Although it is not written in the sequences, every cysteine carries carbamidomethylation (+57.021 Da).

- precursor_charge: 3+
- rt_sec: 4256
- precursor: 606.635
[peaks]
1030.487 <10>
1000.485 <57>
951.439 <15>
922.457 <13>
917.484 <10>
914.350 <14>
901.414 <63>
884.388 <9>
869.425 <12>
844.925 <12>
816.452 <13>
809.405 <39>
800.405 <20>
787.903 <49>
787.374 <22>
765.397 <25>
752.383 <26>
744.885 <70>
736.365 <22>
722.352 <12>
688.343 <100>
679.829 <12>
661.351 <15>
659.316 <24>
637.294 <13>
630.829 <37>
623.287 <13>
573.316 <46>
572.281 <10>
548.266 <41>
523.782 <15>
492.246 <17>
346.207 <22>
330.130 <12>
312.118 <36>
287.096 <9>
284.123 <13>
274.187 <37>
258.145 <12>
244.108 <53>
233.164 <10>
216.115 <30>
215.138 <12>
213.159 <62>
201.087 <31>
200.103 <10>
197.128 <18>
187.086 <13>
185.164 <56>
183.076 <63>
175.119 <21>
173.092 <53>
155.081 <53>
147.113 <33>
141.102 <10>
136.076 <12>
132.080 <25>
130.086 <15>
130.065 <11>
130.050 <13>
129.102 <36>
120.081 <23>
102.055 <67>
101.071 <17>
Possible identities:
1) EAELDDVRQTISDAQK	0.70
2) EAELDDVRQTLSDAQK	0.25
These differ only by I and L, which have the same mass.
Measured neutral mass: 1816.883 Da
Peak labels for the first candidate:
- 101.071: Q immonium
- 102.055: a1
- 129.102: y1-H2O
- 130.086: y1-NH3
- 147.113: y1
- 173.092: a2
- 183.076: b2-H2O
- 197.128: internal TI-H2O
- 200.103: internal AQ
- 201.087: b2
- 215.138: internal TI
- 258.145: y2-NH3
- 312.118: b3-H2O
- 330.130: b3
- 346.207: y3
- 523.782: y9^2+
- 548.266: y5
- 573.316: y10^2+
- 630.829: y11^2+
- 661.351: y6
- 679.829: y12-NH3^2+
- 688.343: y12^2+
- 736.365: y13-NH3^2+
- 744.885: y13^2+
- 800.405: y14-H2O^2+
- 809.405: y14^2+
- 844.925: y15^2+

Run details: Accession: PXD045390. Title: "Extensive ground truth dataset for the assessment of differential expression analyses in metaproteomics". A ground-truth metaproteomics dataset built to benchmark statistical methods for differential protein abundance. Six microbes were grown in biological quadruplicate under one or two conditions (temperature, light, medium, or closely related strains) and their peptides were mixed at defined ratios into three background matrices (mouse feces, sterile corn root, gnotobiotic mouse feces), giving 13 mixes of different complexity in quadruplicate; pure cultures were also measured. Enzyme: trypsin. The peptide ions were fragmented by HCD; the mass spectrometer was Orbitrap Exploris 480.